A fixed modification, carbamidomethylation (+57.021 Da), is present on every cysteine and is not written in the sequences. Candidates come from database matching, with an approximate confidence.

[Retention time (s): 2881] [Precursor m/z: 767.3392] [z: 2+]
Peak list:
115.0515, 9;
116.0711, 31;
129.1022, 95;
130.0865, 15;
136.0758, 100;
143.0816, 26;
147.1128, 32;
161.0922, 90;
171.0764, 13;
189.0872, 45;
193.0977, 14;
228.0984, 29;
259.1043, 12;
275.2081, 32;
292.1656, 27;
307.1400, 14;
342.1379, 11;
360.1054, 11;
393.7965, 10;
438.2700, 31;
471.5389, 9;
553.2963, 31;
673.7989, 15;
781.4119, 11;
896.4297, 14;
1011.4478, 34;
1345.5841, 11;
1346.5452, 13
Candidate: TSGGGYDDEVDYKK [99%]
Modifications: none
Formula: C65H96N16O27
Calculated mass: 1532.6631 Da
Precursor mass error: +0.5 ppm
Share of listed intensity explained: 83%
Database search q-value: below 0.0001
Measured neutral mass: 1532.664 Da
Fragment annotation: 115.05 [int(GG)], 129.10 [y1-18], 130.09 [y1-17], 136.08 [imm(Y)], 147.11 [y1], 161.09 [a2], 171.08 [b2-18], 189.09 [b2], 228.10 [b3-18], 259.10 [int(SGGG)], 275.21 [y2], 292.17 [int(YK)], 342.14 [b5-18], 360.11 [int(DDE)], 438.27 [y3], 553.30 [y4], 781.41 [y6], 896.43 [y7], 1011.45 [y8], 1345.58 [y12]

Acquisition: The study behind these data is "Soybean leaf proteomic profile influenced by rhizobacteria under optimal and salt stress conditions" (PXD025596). Organism of origin: Glycine max. Recorded for this sample: material: leaf; setting: growth chamber, vermiculite; time: 28 days after planting. Digestion was done with trypsin. Instrument = Q Exactive HF.